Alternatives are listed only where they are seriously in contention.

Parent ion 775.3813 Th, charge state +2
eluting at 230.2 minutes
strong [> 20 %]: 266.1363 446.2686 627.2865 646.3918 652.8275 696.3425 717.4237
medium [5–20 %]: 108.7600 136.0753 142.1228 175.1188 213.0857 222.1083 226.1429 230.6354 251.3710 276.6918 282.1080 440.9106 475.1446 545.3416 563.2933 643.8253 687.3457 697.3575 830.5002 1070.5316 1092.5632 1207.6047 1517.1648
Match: ASSPDM[+15.9949]DLATVSALR
Confidence: 99%
Other candidates: none found
Modifications: oxidation on M6
Elemental formula: C63H108N18O25S
Theoretical neutral mass: 1548.7454 Da
Mass error: +1.7 ppm
Bond coverage: 10 of 14
Neutral mass: 1548.748 Da
Assigned peaks: 175.1188 y1+; 446.2686 y4+; 545.3416 y5+; 646.3918 y6+; 717.4237 y7+; 830.5002 y8+; 1092.5632 y10+; 1207.6047 y11+; 652.8275 y12++; 696.3425 y13++; 643.8253 y12-H2O++; 687.3457 y13-H2O++; 213.0857 internal-PD; 475.1446 internal-PDM[+15.9949]D

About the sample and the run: The sample was sourced from Homo sapiens. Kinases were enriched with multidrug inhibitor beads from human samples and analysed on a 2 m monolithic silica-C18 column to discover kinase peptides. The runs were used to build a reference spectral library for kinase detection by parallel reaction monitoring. Sample details: extract: multidrug inhibitor bead kinase enrichment; method: 2 m monolithic silica-C18 column, Q Exactive. Fragmentation technique: HCD.